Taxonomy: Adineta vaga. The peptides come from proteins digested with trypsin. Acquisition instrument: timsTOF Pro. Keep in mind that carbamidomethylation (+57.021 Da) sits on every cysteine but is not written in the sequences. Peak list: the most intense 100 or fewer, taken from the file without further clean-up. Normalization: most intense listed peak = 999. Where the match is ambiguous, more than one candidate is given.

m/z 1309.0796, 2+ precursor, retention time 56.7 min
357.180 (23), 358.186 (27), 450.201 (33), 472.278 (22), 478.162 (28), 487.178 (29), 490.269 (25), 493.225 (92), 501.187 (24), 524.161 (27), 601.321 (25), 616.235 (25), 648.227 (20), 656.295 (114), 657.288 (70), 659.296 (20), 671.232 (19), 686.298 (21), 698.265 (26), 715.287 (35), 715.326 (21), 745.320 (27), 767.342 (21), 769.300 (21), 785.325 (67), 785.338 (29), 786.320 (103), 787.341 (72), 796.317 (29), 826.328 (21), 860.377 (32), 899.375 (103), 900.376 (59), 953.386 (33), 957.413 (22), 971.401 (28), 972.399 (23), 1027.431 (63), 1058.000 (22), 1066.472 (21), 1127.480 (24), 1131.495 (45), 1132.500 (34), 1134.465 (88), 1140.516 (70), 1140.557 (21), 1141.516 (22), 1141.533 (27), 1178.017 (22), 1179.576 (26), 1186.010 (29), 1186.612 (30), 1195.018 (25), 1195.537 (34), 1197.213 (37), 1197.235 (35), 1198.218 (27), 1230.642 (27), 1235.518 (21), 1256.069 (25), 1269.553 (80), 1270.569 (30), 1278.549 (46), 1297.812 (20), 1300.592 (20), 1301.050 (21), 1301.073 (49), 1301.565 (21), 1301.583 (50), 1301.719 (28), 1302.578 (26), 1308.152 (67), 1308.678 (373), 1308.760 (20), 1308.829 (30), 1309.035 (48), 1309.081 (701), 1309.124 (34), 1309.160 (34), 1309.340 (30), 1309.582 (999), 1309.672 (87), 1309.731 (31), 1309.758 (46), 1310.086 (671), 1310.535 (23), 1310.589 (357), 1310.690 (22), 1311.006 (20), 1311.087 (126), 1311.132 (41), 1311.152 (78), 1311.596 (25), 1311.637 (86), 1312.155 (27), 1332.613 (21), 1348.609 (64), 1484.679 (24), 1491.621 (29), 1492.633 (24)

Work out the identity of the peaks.
357.18	b3
450.20	int GQYT
487.18	int QEND
493.23	y5
656.30	y6
698.27	b6-NH3
715.29	b6
769.30	b7-NH3
785.33	y7
786.32	b7
826.33	b8-NH3
899.38	y8
900.38	y8 iso1
953.39	b9-H2O
971.40	b9
972.40	b9 iso1
1027.43	y9
1066.47	y19++
1134.47	b10
1140.52	y10
1141.52	y10 iso1
1186.01	y21-H2O++
1195.02	y21++
1235.52	b11
1269.55	y11
1309.08	parent++
1348.61	b12

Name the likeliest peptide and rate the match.
EVQENDAGQYTLELQNEYGSDSK [0.99]

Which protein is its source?
Uncharacterized protein (XAT740_LOCUS32199, A0A815IDG6, Adineta ricciae), residues 4629 to 4651; the same sequence is also encoded elsewhere (other genes: 1).

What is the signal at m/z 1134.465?
m/z 1134.465 represents b10, namely the first 10 residues (EVQENDAGQY), charge 1+.

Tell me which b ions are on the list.
b3, b6, b7, b9, b10, b11 and b12.